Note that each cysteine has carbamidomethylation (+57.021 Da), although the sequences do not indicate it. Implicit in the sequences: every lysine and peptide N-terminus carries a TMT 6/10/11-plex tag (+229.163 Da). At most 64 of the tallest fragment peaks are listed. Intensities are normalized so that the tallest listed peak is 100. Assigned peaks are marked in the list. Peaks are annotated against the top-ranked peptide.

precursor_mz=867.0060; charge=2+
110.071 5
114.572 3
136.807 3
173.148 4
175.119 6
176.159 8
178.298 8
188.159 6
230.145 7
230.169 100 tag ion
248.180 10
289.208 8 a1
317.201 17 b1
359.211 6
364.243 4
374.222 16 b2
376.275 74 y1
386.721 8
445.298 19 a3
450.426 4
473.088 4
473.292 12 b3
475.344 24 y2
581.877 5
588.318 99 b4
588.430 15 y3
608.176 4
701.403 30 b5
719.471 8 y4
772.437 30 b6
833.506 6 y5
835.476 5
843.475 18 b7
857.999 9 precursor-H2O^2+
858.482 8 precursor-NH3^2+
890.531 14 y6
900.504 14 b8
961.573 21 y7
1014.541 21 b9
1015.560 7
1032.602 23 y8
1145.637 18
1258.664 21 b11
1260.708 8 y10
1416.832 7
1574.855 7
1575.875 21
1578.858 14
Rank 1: SGVDIAAGNMLVK - 99%
Modifications: only the fixed ones
Elemental formula: C70[13C]8H135N17[15N]2O22S
Theoretical neutral mass: 1731.9959 Da
Mass error: +0.9 ppm
Share of listed intensity explained: 78%
Cleavage: one end was not made by the enzyme
Order not fixed by the main ion series: none

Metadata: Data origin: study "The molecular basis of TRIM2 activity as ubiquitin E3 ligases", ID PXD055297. Organisms in this study: Homo sapiens and Mus musculus. Experimental condition: method: TMT isobaric labelling, high pH reversed-phase fractionation, nanoLC-MS/MS DDA; fraction: fraction 3. The peptides result from digestion with trypsin. The fragmentation method was HCD.